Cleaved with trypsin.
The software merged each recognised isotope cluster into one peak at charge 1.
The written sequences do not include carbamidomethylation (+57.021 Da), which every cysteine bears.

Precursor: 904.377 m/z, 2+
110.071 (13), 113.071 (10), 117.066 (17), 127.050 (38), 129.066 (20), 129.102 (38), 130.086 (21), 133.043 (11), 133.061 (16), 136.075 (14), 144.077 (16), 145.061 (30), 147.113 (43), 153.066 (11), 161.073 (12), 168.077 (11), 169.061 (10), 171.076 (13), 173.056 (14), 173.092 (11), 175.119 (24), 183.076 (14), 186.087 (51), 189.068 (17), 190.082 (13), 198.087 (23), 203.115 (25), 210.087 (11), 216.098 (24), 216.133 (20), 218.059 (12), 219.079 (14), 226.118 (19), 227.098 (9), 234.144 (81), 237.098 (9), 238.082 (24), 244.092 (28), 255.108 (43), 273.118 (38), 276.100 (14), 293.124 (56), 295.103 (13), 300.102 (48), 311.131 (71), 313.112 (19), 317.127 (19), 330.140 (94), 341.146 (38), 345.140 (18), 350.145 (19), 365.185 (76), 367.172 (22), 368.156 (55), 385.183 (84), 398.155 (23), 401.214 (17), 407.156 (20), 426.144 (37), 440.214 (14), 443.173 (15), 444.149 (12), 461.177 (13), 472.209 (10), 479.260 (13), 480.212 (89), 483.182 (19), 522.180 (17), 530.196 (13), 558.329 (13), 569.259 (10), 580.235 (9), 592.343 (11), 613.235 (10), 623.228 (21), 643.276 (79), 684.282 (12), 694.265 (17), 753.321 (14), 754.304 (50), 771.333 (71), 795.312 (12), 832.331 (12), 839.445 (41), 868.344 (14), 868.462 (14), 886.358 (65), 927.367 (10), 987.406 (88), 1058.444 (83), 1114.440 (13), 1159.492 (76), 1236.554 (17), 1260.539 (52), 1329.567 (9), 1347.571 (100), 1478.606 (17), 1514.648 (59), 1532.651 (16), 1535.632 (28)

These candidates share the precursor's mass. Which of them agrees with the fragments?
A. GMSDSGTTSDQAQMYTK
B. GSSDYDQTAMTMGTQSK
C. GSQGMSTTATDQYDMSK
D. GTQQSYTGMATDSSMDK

It's C: GSQGMSTTATDQYDMSK. Matched b and y ion counts: 4 for A, 3 for B, 18 for C and 2 for D.

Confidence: very strong, 99%
Annotation:
1347.571 → y12
330.140 → b4
480.212 → y4
987.406 → y8
1058.444 → y9
234.144 → y2
643.276 → y5
365.185 → y3
1159.492 → y10
771.333 → y6
886.358 → y7
1260.539 → y11
186.087 → internal QG
754.304 → y6-NH3
147.113 → y1
255.108 → b3-H2O
273.118 → b3
127.050 → b2-H2O
129.102 → y1-H2O
145.061 → b2
1535.632 → y14
244.092 → internal DQ
216.098 → internal SQ
198.087 → internal SQ-H2O
130.086 → y1-NH3
216.133 → y2-H2O
407.156 → internal DQY
317.127 → internal QGM
313.112 → b4-NH3
345.140 → internal TDQ
189.068 → internal GM
522.180 → internal DQYD
1478.606 → y13
117.066 → a2
443.173 → b5-H2O
136.075 → imm(Y)
753.321 → y6-H2O
219.079 → internal MS
868.344 → y7-H2O
276.100 → internal GMS
461.177 → b5
530.196 → b6-H2O
444.149 → b5-NH3
161.073 → internal GM-CO
173.092 → internal TA
1329.567 → y12-H2O